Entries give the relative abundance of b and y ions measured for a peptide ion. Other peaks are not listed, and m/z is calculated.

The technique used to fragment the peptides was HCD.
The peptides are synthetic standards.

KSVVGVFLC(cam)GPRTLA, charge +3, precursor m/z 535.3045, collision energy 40
'158.105' '6' b3^2+;
'203.139' '58' y2;
'216.134' '32' b2;
'279.174' '81' y5^2+;
'307.685' '9' y6^2+;
'315.203' '86' b3;
'387.700' '33' y7^2+;
'414.271' '104' b4;
'460.288' '28' y4;
'471.293' '204' b5;
'557.341' '374' y5;
'570.361' '531' b6;
'614.362' '864' y6;
'650.863' '29' b12^2+;
'717.429' '423' b7;
'774.393' '999' y7;
'830.513' '64' b8;
'887.477' '173' y8;
'1034.545' '41' y9

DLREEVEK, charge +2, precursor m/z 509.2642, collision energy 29
'147.113' '445' y1;
'229.118' '32' b2;
'276.155' '151' y2;
'322.156' '23' b5^2+;
'371.690' '8' b6^2+;
'375.224' '80' y3;
'385.219' '35' b3;
'395.209' '16' y6^2+;
'451.751' '999' y7^2+;
'504.266' '24' y4;
'514.262' '39' b4;
'633.309' '36' y5;
'643.305' '493' b5;
'742.373' '490' b6;
'789.410' '17' y6;
'871.416' '665' b7

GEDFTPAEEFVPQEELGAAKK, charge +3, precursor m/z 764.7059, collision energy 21
'147.113' '4' y1;
'187.071' '156' b2;
'275.208' '5' y2;
'302.098' '185' b3;
'346.245' '4' y3;
'417.282' '2' y4;
'449.167' '63' b4;
'474.303' '8' y5;
'535.796' '98' y10^2+;
'550.214' '260' b5;
'585.330' '9' y11^2+;
'587.388' '5' y6;
'647.267' '4' b6;
'658.864' '5' y12^2+;
'716.430' '4' y7;
'718.304' '4' b7;
'723.385' '18' y13^2+;
'787.907' '19' y14^2+;
'823.425' '22' y15^2+;
'845.473' '4' y8;
'847.347' '4' b8;
'871.952' '999' y16^2+;
'922.475' '276' y17^2+;
'973.531' '2' y9;
'976.389' '2' b9;
'996.010' '95' y18^2+;
'1053.523' '174' y19^2+;
'1070.584' '74' y10;
'1123.458' '3' b10;
'1169.652' '7' y11;
'1222.526' '7' b11;
'1316.721' '5' y12;
'1445.763' '2' y13